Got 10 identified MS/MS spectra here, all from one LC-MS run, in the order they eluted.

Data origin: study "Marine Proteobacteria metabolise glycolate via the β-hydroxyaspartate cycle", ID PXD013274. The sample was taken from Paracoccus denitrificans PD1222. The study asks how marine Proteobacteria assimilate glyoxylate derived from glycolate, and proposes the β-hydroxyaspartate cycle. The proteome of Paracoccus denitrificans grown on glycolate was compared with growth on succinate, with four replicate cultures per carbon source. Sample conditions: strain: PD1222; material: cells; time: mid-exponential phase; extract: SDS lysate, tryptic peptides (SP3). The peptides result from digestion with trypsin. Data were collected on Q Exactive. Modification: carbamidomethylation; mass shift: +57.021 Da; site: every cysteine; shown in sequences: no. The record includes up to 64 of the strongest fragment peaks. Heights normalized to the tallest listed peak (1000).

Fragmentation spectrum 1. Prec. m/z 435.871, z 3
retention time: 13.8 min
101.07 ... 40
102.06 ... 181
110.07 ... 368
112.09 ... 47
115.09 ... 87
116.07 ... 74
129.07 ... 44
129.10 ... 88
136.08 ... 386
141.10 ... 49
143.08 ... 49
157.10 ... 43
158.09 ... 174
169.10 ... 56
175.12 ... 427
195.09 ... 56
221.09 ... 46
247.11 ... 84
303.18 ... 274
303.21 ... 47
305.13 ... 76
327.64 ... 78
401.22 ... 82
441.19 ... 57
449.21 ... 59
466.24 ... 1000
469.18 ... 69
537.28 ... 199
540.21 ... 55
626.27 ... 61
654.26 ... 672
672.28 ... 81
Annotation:
- int(GA-CO), 101.07
- a1, 102.06
- imm H, 110.07
- imm R-NH3, 112.09
- int(GA), 129.07
- imm Y, 136.08
- int(PA-CO), 141.10
- y1-NH3, 158.09
- int(PA), 169.10
- y1, 175.12
- int(GH), 195.09
- int(YG), 221.09
- y3, 303.18
- b6-H2O²⁺, 327.64
- y4-NH3, 449.21
- y4, 466.24
- b4-H2O, 469.18
- y5, 537.28
- b5-H2O, 540.21
- b6-H2O, 654.26
- b6, 672.28
Proposed sequence: EYGHANPAYGAR (confidence 0.90)
Modified residues: none
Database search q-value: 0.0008
Protein match: SGNH/GDSL hydrolase family protein (Pden_2099, A1B3U7)
Species: Paracoccus denitrificans
Neutral mass: 1304.591 Da
Order taken from the database: E1-N6, G10-A11

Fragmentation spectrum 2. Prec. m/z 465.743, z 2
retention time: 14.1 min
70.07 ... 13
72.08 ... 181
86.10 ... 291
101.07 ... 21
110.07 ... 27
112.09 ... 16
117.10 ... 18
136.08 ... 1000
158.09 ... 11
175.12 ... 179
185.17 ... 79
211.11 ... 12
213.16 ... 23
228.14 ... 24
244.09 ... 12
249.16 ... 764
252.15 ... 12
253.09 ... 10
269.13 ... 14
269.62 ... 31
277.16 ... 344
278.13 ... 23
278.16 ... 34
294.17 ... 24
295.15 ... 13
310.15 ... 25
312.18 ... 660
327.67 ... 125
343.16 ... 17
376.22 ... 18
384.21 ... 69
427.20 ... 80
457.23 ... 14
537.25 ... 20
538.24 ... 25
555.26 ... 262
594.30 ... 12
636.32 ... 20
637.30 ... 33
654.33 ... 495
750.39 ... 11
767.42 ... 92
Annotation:
- imm V, 72.08
- imm L/I, 86.10
- imm Q, 101.07
- imm H, 110.07
- imm R-NH3, 112.09
- imm Y, 136.08
- y1-NH3, 158.09
- y1, 175.12
- int(LV-CO), 185.17
- int(LV), 213.16
- int(VQ), 228.14
- int(QD), 244.09
- a2, 249.16
- int(DH), 253.09
- y4-H2O²⁺, 269.13
- y4-NH3²⁺, 269.62
- b2, 277.16
- y4²⁺, 278.13
- y2-H2O, 294.17
- y2-NH3, 295.15
- y2, 312.18
- y5²⁺, 327.67
- int(VQD), 343.16
- b3, 376.22
- y6²⁺, 384.21
- y3, 427.20
- precursor-NH3²⁺, 457.23
- y4-H2O, 537.25
- y4-NH3, 538.24
- y4, 555.26
- y5-H2O, 636.32
- y5-NH3, 637.30
- y5, 654.33
- y6-NH3, 750.39
- y6, 767.42
Proposed sequence: YLVQDHR (confidence 0.99)
Modified residues: none
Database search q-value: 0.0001
Protein match: Aminopyrimidine aminohydrolase (Pden_3673, A1B896)
Species: Paracoccus denitrificans
Neutral mass: 929.471 Da
Order taken from the database: none

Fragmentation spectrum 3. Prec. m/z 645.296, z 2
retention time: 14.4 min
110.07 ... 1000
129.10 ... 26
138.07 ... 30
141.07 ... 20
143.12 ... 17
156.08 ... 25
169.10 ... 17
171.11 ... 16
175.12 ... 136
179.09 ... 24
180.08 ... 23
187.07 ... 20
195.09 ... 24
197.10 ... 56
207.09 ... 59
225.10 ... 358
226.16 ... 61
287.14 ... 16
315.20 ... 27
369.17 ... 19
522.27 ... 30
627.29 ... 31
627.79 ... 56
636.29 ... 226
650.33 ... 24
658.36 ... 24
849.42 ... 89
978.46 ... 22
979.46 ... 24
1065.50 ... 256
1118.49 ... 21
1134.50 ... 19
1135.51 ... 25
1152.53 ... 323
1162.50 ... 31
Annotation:
- imm H, 110.07
- y1, 175.12
- a2, 197.10
- b2-H2O, 207.09
- b2, 225.10
- y2-NH3, 287.14
- y4, 522.27
- precursor-H2O²⁺, 636.29
- y5, 650.33
- y7, 849.42
- y8, 978.46
- y9, 1065.50
- y10-H2O, 1134.50
- y10-NH3, 1135.51
- y10, 1152.53
Proposed sequence: HSSEAQQAFER (confidence 0.99)
Modified residues: none
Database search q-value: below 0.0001
Protein match: Transcriptional regulator, AsnC family (Pden_3626, A1B849)
Species: Paracoccus denitrificans
Neutral mass: 1288.577 Da
Order taken from the database: A5-Q6, A8-E10

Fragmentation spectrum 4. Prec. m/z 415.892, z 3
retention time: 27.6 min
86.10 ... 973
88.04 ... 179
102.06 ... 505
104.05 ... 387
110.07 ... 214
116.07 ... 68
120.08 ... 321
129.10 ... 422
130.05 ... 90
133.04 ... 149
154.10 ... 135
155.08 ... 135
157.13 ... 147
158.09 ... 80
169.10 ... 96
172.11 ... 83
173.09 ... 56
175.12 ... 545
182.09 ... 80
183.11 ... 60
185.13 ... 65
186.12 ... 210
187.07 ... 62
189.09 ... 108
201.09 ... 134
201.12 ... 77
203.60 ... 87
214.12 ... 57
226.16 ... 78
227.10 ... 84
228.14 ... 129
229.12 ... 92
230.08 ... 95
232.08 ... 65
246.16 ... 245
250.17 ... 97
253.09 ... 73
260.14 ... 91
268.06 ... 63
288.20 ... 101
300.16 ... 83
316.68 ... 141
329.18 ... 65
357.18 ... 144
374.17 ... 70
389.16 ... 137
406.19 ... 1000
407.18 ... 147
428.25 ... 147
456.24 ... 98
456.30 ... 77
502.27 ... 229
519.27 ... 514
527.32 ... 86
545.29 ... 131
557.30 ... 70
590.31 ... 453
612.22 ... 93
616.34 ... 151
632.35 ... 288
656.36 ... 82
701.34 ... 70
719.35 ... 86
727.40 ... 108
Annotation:
- imm L/I, 86.10
- imm E, 102.06
- imm C(cam), 133.04
- int(AL-CO), 157.13
- y1-NH3, 158.09
- int(AE-CO), 173.09
- y1, 175.12
- int(AL), 185.13
- int(AE), 201.09
- y3²⁺, 203.60
- int(CA), 232.08
- y2, 246.16
- y4²⁺, 260.14
- int(AEV), 300.16
- int(KAE), 329.18
- y3-NH3, 389.16
- y3, 406.19
- b4, 428.25
- y4, 519.27
- b5, 527.32
- y5, 590.31
- b6, 656.36
- y6-H2O, 701.34
- y6, 719.35
- b7, 727.40
Proposed sequence: VKAEVEALCAR (confidence 0.98)
Modified residues: only the fixed ones
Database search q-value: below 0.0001
Protein match: Serine hydroxymethyltransferase (glyA, A1B0I7)
Species: Paracoccus denitrificans
Neutral mass: 1244.654 Da
Order taken from the database: V1-E4

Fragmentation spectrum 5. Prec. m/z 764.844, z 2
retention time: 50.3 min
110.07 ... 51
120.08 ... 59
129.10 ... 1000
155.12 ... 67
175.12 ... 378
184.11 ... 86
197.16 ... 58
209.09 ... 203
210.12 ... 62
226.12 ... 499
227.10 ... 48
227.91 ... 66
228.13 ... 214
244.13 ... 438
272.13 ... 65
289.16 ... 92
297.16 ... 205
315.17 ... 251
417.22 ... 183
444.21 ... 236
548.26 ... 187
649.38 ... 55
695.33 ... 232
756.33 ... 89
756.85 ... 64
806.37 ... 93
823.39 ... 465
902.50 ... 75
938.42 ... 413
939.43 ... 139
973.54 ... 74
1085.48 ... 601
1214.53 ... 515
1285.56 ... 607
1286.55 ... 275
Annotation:
- imm F, 120.08
- y1, 175.12
- b2-H2O, 226.12
- b2-NH3, 227.10
- b2, 244.13
- y2-NH3, 272.13
- y2, 289.16
- b3-H2O, 297.16
- b3, 315.17
- y3, 417.22
- b4, 444.21
- y4, 548.26
- y5, 695.33
- precursor-NH3²⁺, 756.33
- y6-NH3, 806.37
- y6, 823.39
- y7, 938.42
- y8, 1085.48
- y9, 1214.53
- y10, 1285.56
Proposed sequence: DKAEFDQFMQNR (confidence 0.99)
Modified residues: none
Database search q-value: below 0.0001
Protein match: DUF2852 domain-containing protein (Pden_2846, A1B5Y6)
Species: Paracoccus denitrificans
Neutral mass: 1527.673 Da
Order taken from the database: D1-K2

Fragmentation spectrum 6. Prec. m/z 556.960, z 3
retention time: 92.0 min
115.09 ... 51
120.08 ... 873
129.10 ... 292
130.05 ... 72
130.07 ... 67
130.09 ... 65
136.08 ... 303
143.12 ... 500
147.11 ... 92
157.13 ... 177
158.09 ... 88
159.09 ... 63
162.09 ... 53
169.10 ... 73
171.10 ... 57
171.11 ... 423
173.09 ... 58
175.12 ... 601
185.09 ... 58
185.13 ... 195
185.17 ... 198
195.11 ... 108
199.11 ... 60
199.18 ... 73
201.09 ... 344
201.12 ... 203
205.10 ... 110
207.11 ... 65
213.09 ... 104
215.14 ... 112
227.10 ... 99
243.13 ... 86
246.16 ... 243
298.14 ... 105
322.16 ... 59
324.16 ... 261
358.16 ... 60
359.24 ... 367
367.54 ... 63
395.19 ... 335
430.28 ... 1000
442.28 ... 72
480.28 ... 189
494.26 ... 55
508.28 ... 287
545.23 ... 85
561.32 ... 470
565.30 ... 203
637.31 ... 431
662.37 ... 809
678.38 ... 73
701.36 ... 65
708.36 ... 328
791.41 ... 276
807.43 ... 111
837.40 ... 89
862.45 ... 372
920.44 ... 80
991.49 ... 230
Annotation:
- a2, 143.12
- int(AL-CO), 157.13
- y1-NH3, 158.09
- int(AP), 169.10
- b2, 171.11
- int(EA-CO), 173.09
- y1, 175.12
- int(AL), 185.13
- int(PP), 195.11
- int(PE-CO), 199.11
- int(EA), 201.09
- int(LE-CO), 215.14
- int(PE), 227.10
- int(LE), 243.13
- y2, 246.16
- int(PEA), 298.14
- int(PPE), 324.16
- y3, 359.24
- int(APPE), 395.19
- y4, 430.28
- b5, 494.26
- int(PPEAL), 508.28
- y5, 561.32
- b6, 565.30
- y6, 662.37
- b7, 678.38
- y13²⁺, 701.36
- y7, 791.41
- b8, 807.43
- y8, 862.45
- y9, 991.49
Proposed sequence: VAPPEALEAETMALAR (confidence 0.99)
Modified residues: none
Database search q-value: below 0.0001
Protein match: Enoyl-CoA hydratase domain-containing protein 3, mitochondrial (Pden_2967, A1B6A7)
Species: Paracoccus denitrificans
Neutral mass: 1667.858 Da
Order taken from the database: V1-A2, P4-E5

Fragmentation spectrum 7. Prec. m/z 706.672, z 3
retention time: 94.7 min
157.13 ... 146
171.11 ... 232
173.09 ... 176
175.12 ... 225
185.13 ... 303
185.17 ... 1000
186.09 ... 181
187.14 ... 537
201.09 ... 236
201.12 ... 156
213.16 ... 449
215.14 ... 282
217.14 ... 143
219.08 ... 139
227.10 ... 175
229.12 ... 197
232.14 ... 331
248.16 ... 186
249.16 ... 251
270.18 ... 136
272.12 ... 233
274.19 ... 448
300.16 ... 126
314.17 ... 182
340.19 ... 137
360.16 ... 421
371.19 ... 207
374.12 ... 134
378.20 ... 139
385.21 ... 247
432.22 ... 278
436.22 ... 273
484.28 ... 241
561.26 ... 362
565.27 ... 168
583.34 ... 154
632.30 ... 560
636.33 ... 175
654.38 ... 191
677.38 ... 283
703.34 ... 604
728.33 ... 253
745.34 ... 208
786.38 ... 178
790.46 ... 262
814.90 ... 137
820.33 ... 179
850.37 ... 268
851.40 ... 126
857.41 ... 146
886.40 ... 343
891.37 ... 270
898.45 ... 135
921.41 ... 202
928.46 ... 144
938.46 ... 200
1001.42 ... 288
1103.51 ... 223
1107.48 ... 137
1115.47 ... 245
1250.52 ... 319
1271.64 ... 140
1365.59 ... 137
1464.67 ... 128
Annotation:
- a2, 157.13
- y1, 175.12
- b2, 185.13
- y2, 232.14
- int(AVV), 270.18
- int(AEA), 272.12
- int(EAV), 300.16
- b3, 314.17
- int(AEAV), 371.19
- int(EED), 374.12
- b4, 385.21
- y4, 432.22
- b5, 484.28
- y5, 561.26
- b6, 583.34
- y6, 632.30
- b7, 654.38
- y7, 703.34
- y8-CH4SO, 786.38
- y8, 850.37
- y9-CH4SO, 857.41
- y9, 921.41
- y10-CH4SO, 928.46
- y11, 1107.48
Proposed sequence: IAEAVVAVEEDAAM(ox)AAEAEGR (confidence 0.99)
Modified residues: oxidation on M14
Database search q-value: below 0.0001
Protein match: Protein-L-isoaspartate O-methyltransferase (Pden_2726, A1B5L6)
Species: Paracoccus denitrificans
Neutral mass: 2116.994 Da
Order taken from the database: I1-A2, V8-E10, D11-A12, A18-E19

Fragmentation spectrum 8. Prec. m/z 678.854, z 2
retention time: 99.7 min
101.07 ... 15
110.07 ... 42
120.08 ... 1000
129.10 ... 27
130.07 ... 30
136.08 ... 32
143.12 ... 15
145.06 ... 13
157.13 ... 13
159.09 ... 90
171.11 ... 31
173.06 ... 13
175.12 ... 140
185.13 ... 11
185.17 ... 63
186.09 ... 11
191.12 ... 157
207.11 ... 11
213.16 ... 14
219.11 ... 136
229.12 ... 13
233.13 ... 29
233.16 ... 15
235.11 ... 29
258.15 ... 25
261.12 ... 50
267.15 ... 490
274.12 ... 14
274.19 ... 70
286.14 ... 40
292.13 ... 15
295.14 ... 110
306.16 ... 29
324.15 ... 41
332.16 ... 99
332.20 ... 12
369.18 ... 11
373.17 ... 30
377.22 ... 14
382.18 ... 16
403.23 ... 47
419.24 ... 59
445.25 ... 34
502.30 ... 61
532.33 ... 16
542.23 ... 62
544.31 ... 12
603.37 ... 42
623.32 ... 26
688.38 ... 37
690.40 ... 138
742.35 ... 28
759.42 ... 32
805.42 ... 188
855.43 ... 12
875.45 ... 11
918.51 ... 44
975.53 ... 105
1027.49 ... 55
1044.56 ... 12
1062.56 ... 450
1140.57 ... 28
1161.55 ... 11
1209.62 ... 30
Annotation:
- imm F, 120.08
- int(GL-CO), 143.12
- int(SG), 145.06
- int(AI-CO), 157.13
- int(GL), 171.11
- y1, 175.12
- int(AI), 185.13
- int(FS-CO), 207.11
- int(LD), 229.12
- int(FS), 235.11
- int(SGL), 258.15
- a2, 267.15
- int(FSG-H2O), 274.12
- int(GLD), 286.14
- int(FSG), 292.13
- b2, 295.14
- y2, 306.16
- int(SGLD), 373.17
- b3, 382.18
- y3, 419.24
- y4, 532.33
- y5, 603.37
- y6, 690.40
- y7, 805.42
- y8, 918.51
- y9, 975.53
- y10-H2O, 1044.56
- y10, 1062.56
- y11, 1209.62
Proposed sequence: FFSGLDSAILMR (confidence 0.99)
Modified residues: none
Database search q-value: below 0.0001
Protein match: Gamma-glutamyl phosphate reductase (proA, A1BAM3)
Species: Paracoccus denitrificans
Neutral mass: 1355.693 Da
Order taken from the database: none
Apparently also in the isolation window: AFLGDITVHWAE, charge 2, m/z 679.84; its peaks: b2 219.11, b3 332.20, y4 542.23, y6 742.35, y7 855.43, y9 1027.49, y10 1140.57

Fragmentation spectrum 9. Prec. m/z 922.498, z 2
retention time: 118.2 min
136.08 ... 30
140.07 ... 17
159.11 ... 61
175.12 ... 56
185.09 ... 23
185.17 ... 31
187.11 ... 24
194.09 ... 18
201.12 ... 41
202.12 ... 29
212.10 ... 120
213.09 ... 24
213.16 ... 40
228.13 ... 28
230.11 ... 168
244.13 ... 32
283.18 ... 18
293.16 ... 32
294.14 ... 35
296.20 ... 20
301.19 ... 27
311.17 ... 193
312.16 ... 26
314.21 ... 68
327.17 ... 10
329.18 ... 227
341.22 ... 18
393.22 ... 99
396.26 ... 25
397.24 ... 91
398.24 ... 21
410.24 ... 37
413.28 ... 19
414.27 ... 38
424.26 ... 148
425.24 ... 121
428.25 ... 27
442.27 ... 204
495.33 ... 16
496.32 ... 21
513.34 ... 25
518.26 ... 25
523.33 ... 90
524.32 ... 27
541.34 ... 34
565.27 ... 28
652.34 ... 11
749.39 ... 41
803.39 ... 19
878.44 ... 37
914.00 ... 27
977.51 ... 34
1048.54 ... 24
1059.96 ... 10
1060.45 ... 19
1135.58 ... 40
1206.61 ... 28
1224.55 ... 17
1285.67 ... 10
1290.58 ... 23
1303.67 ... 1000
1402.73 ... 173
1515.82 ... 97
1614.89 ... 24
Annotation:
- y1, 175.12
- int(VI-CO), 185.17
- int(TV), 201.12
- a2, 202.12
- b2-H2O, 212.10
- b2-NH3, 213.09
- int(VI), 213.16
- b2, 230.11
- int(TVI-H2O), 296.20
- a3, 301.19
- b3-H2O, 311.17
- b3-NH3, 312.16
- int(TVI), 314.21
- int(PASA), 327.17
- b3, 329.18
- y3, 393.22
- int(TVIV), 413.28
- a4, 414.27
- b4-H2O, 424.26
- b4-NH3, 425.24
- b4, 442.27
- a5, 513.34
- b5-H2O, 523.33
- b5, 541.34
- y5, 565.27
- y13²⁺, 652.34
- y7, 749.39
- y8, 878.44
- y9, 977.51
- y10, 1048.54
- y11, 1135.58
- y12, 1206.61
- y13, 1303.67
- y14, 1402.73
- y15, 1515.82
- y16, 1614.89
Proposed sequence: QTVIVPASAVEALGDAFR (confidence 0.99)
Modified residues: none
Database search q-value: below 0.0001
Protein match: SPFH domain, Band 7 family protein (Pden_0057, A1AY30)
Species: Paracoccus denitrificans
Neutral mass: 1842.981 Da
Order taken from the database: Q1-T2, A12-L13, G14-D15, A16-F17

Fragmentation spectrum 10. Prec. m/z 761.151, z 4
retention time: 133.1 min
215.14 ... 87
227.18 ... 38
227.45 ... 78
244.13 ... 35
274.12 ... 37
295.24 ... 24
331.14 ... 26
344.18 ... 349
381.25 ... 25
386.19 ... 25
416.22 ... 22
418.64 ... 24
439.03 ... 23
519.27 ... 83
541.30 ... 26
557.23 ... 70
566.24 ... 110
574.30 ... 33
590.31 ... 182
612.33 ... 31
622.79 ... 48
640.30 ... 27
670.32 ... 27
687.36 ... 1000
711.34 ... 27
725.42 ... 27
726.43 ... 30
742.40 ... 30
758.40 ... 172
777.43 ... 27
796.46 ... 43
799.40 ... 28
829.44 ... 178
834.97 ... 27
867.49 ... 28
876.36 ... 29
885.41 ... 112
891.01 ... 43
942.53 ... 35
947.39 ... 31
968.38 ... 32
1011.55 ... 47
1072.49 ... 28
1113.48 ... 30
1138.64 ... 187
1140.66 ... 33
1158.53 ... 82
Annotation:
- int(TL), 215.14
- int(LL), 227.18
- int(DK), 244.13
- b3, 274.12
- b4, 331.14
- y6²⁺, 344.18
- int(PVLA), 381.25
- y4, 519.27
- y5, 590.31
- y6, 687.36
- y7, 758.40
- y15²⁺, 777.43
- y8, 829.44
- b9, 876.36
- y9, 942.53
- b10, 947.39
- y11, 1138.64
Proposed sequence: MAAGMADDLATTLLLATDKPVLAAPAMNVR (confidence 0.90)
Modified residues: none
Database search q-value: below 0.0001
Protein match: Coenzyme A biosynthesis bifunctional protein CoaBC (coaBC, A1B934)
Species: Paracoccus denitrificans
Neutral mass: 3040.575 Da
Order taken from the database: M1-A3, M5-L9, T11-L15, A16-K19, P20-V21, M27-R30